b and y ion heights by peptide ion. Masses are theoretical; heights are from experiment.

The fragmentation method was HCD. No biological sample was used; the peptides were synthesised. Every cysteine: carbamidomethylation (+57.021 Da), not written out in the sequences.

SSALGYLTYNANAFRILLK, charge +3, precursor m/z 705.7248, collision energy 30
[147.1128]=13 = y1
[175.0713]=10 = b2
[187.1441]=3 = y3^2
[246.1084]=29 = b3
[260.1969]=12 = y2
[359.1925]=6 = b4
[373.2809]=3 = y3
[416.2140]=4 = b5
[580.3510]=3 = y10^2
[642.4661]=3 = y5
[661.8826]=10 = y11^2
[712.4064]=29 = y12^2
[768.9485]=30 = y13^2
[850.4802]=25 = y14^2
[878.9908]=100 = y15^2
[935.5329]=25 = y16^2
[971.0515]=14 = y17^2
[974.6146]=5 = y8
[1045.6517]=6 = y9
[1159.6946]=8 = y10
[1322.7579]=4 = y11
[1423.8057]=6 = y12

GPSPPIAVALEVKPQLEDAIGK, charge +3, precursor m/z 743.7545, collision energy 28
[147.1128]=12 = y1
[155.0815]=28 = b2
[204.1343]=35 = y2
[242.1135]=9 = b3
[317.2183]=6 = y3
[339.1663]=40 = b4
[388.2554]=15 = y4
[485.7638]=29 = y9^2
[503.2824]=5 = y5
[549.3031]=13 = b6
[549.8113]=11 = y10^2
[599.3455]=22 = y11^2
[620.3402]=15 = b7
[632.3250]=7 = y6
[719.4086]=21 = b8
[720.4089]=14 = y13^2
[745.4091]=7 = y7
[755.9274]=19 = y14^2
[790.4457]=13 = b9
[805.4616]=19 = y15^2
[840.9802]=24 = y16^2
[897.5222]=11 = y17^2
[903.5298]=11 = b10
[921.5040]=13 = b18^2
[946.0486]=100 = y18^2
[957.0226]=10 = b19^2
[970.5204]=77 = y9
[1013.5646]=11 = b20^2
[1032.5724]=24 = b11
[1038.0909]=25 = y20^2
[1098.6154]=12 = y10
[1131.6409]=22 = b12
[1197.6837]=9 = y11
[1259.7358]=9 = b13
[1326.7263]=6 = y12

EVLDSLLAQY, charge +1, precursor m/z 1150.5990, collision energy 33
[229.1183]=50 = b2
[310.1397]=23 = y2
[342.2024]=44 = b3
[381.1768]=9 = y3
[457.2293]=39 = b4
[494.2609]=7 = y4
[544.2613]=75 = b5
[657.3454]=100 = b6
[770.4294]=34 = b7
[841.4666]=18 = b8